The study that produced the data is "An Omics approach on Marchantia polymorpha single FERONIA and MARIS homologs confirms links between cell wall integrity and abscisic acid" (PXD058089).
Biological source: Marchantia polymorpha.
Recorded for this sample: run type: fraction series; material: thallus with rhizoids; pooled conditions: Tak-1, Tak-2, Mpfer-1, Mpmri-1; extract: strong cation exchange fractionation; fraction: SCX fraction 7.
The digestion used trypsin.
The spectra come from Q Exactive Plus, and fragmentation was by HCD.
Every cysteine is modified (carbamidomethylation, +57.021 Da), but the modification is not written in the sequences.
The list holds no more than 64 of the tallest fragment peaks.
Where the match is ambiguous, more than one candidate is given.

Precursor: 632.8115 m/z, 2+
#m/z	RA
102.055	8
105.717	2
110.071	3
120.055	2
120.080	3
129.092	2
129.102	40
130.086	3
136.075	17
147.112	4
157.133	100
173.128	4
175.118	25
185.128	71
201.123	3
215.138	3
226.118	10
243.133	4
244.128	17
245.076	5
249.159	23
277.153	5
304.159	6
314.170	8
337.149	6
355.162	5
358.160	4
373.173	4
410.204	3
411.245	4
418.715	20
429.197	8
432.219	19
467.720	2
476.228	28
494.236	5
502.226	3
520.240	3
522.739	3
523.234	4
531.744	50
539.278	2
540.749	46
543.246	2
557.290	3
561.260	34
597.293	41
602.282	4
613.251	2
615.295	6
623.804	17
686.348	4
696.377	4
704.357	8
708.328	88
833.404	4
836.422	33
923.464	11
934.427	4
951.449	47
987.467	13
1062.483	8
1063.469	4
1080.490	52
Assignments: a2 (157.133), y5 (708.328), b2 (185.128), y8 (1080.490), y8-18^2+ (531.744), y7 (951.449), y8^2+ (540.749), y9^2+ (597.293), y4 (561.260), y6 (836.422), y7^2+ (476.228), y1 (175.118), y6^2+ (418.715), y3 (432.219), p-18^2+ (623.804), int. DK (244.128), b3 (314.170), E immonium (102.055), b6 (704.357), y8-18 (1062.483), b4 (429.197), y2 (304.159), int. EDK-18 (355.162), int. ED (245.076), int. LED (358.160), b7 (833.404), int. EDK (373.173), y7-17 (934.427), int. LE (243.133), y8-17 (1063.469), b6-18 (686.348), F immonium (120.080), int. LE-28 (215.138), y6-17^2+ (410.204), b5 (557.290), int. EDKF (520.240), y4-18 (543.246), b5-18 (539.278)
First choice: ALEDKFEQER - 99%
Elemental formula: C54H85N15O20 | Explained intensity: 81% | Cleavages seen: 9 of 9 | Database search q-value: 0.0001 | Protein: Kinesin-like calmodulin-binding protein (AXG93_4225s1170, A0A176WSK4) | Organism: Marchantia polymorpha | Precursor neutral mass: 1263.608 Da | Residues the ladder does not order: none